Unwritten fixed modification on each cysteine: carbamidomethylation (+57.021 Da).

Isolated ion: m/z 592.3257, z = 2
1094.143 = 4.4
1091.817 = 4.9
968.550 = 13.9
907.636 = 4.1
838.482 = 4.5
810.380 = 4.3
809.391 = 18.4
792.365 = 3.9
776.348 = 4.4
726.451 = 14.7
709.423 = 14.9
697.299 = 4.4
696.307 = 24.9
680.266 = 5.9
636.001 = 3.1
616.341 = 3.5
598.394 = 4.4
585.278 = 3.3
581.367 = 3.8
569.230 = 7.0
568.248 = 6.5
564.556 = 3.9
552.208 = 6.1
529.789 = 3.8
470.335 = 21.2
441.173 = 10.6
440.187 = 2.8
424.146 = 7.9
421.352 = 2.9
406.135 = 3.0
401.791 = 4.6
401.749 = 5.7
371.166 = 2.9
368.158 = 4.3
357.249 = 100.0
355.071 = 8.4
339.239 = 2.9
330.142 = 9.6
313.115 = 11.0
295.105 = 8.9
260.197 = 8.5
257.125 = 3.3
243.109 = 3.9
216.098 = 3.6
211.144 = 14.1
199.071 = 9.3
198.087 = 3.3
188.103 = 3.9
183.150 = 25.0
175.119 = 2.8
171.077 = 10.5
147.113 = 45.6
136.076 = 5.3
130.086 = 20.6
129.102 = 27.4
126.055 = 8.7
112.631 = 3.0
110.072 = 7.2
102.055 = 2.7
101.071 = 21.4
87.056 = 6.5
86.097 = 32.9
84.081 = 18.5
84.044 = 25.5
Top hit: QSNQQQLPIK, probability 0.99
PTMs: none | Formula: C50H86N16O17 | Calculated mass: 1182.6357 Da | Share of listed intensity explained: 80% | Backbone bonds with an ion: 8 of 9 | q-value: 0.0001 | Neutral mass: 1182.637 Da | Order not shown by the fragments: Q1-S2
Fragment ions: immonium Q-NH3 84.044, immonium K-NH3 84.081, immonium L/I 86.097, immonium N 87.056, a1+ 101.071, y1-H2O+ 129.102, y1-NH3+ 130.086, y1+ 147.113, int. LP-CO 183.150, a2+ 188.103, b2-H2O+ 198.087, b2-NH3+ 199.071, int. LP 211.144, b2+ 216.098, int. NQ 243.109, int. QQ 257.125, y2+ 260.197, b3-NH3+ 313.115, b3+ 330.142, y3-H2O+ 339.239, y3+ 357.249, int. NQQ 371.166, b4-H2O+ 440.187, b4-NH3+ 441.173, y4+ 470.335, b5-H2O+ 568.248, b5-NH3+ 569.230, y5-NH3+ 581.367, y5+ 598.394, b6-H2O+ 696.307, b6-NH3+ 697.299, y6-NH3+ 709.423, y6+ 726.451, b7-H2O+ 809.391, b7-NH3+ 810.380, y8+ 968.550

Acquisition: The biological source of the sample is Schistosoma mansoni. Recorded for this sample: material: esophageal fragment; time: adult, 45 days after mouse infection. Digestion: trypsin.